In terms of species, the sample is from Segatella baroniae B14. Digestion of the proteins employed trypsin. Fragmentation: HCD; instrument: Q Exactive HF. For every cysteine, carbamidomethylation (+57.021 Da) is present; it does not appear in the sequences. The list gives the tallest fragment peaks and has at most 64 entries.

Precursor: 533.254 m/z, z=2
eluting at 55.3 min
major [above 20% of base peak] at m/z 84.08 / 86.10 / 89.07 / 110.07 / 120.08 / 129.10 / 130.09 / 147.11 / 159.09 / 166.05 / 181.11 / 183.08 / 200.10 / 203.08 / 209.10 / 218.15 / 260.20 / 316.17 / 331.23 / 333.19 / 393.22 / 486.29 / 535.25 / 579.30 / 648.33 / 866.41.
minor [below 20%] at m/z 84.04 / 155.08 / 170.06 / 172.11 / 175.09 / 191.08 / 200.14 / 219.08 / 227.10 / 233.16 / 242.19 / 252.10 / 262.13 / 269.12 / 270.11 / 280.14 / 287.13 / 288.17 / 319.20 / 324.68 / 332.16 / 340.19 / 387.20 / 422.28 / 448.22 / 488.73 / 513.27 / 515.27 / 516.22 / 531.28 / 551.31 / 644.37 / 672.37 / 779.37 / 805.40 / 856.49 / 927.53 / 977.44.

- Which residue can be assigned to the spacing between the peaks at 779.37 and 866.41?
  Between the peaks lies a gap of 87.04, matching serine (S), for which the residue mass is 87.03.

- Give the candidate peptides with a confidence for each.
  AQSMLSDWK
Chance of being right: 99%

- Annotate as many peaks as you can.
  - 84.04: Imm-Q-NH3
- 84.08: Imm-K-NH3
- 86.10: Imm-L/I
- 129.10: y1-H2O
- 130.09: y1-NH3
- 147.11: y1
- 159.09: Imm-W
- 172.11: a2
- 183.08: b2-NH3
- 191.08: int SM-CO
- 200.10: b2
- 219.08: int SM
- 269.12: b3-H2O
- 270.11: b3-NH3
- 287.13: b3
- 332.16: int SML
- 333.19: y2
- 448.22: y3
- 488.73: y8-H2O++
- 535.25: y4
- 648.33: y5
- 779.37: y6
- 866.41: y7
- 977.44: y8-NH3
Probable co-eluting peptide: HAAIWPELK [z=2] - b2 209.10, y2 260.20, b3 280.14, b4 393.22, y4 486.29, b5 579.30, y5 672.37, b7 805.40, y7 856.49, y8 927.53